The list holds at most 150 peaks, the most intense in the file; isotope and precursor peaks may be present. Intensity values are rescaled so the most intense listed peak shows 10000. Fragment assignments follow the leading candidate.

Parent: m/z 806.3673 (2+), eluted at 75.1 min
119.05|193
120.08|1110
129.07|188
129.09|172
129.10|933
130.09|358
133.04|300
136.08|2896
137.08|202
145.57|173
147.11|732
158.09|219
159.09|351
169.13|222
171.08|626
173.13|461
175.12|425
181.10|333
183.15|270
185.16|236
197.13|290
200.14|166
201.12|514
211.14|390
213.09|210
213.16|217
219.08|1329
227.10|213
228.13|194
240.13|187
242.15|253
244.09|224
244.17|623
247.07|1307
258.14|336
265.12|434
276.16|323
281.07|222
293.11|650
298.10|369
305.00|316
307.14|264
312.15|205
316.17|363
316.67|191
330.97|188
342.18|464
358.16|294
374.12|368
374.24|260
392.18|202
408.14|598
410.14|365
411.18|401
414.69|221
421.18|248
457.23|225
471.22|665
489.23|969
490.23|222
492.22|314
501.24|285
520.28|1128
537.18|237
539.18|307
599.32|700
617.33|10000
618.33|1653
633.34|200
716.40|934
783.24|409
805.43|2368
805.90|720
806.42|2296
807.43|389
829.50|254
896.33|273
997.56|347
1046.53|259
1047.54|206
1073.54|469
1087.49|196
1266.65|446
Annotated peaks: 147.11 y1 +K | 276.16 y2 +E | 520.28 y4 +PF | 617.33 y5 +P | 716.40 y6 +V | 1073.54 y9 +DEL | 247.07 b2 +DM | 410.14 b3 +Y | 539.18 b4 +E | 783.24 b6 +DE | 896.33 b7 +L | 129.10 y1-H2O | 130.09 y1-NH3 | 258.14 y2-H2O | 599.32 y5-H2O | 219.08 a2 | 169.13 int VP-CO | 185.16 int LV-CO | 197.13 int VP | 213.16 int LV | 265.12 int YE-CO | 293.11 int YE | 342.18 int PPF | 358.16 int DEL | 374.12 int EDE | 408.14 int YED | 471.22 int PPFE | 537.18 int YEDE | 120.08 immonium F | 136.08 immonium Y | 137.08 immonium Y M+1 | 618.33 y5 M+1
Leading candidate: DMYEDELVPPFEK
Assignment confidence: almost certain, 99%
Also possible: none in contention
Chemical formula: C73H106N14O25S | Monoisotopic mass: 1610.7174 Da | Error: +1.6 ppm | Bonds covered: 9 of 12 | Measured neutral mass: 1610.720 Da

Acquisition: Digestion enzyme: trypsin. Note that the data were acquired on Q Exactive HF-X with HCD fragmentation.